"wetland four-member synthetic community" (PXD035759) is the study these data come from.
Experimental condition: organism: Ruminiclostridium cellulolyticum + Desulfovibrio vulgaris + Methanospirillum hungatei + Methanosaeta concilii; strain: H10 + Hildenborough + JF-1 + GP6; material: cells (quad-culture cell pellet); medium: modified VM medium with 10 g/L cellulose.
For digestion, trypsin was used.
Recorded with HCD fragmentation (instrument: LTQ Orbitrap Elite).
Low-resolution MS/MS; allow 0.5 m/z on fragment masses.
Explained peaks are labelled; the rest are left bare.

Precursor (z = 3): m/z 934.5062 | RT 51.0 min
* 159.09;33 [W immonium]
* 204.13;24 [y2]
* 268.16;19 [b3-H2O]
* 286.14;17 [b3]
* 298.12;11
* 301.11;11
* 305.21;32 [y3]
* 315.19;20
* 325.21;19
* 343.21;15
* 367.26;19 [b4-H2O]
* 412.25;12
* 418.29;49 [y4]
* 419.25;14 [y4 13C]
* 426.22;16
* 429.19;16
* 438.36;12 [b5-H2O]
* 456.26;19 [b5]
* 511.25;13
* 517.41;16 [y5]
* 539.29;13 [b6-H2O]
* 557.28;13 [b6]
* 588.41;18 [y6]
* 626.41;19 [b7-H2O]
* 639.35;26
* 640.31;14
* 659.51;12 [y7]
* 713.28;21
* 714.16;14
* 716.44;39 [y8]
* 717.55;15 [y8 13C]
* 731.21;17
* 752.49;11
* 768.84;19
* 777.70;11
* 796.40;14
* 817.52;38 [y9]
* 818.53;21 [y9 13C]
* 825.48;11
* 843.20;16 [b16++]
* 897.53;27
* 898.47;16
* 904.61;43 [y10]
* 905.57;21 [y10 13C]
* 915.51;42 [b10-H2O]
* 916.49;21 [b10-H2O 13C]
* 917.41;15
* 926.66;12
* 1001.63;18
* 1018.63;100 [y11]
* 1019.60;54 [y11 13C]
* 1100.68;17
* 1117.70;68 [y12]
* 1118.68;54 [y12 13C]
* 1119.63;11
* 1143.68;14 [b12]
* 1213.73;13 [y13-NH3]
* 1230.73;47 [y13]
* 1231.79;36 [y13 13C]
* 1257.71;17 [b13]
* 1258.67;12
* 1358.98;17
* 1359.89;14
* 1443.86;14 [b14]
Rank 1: IATVATSSTTPINWQLVNSTGAAVLTGK [99%]
Modified residues: none | Formula: C123H205N33O41 | Mass error: -0.1 ppm | Intensity explained: 69% | Cleavages seen: 18 of 27 | From protein: Glucanase (Ccel_0732, B8I7V4) | Species: Ruminiclostridium cellulolyticum | Neutral mass: 2800.497 Da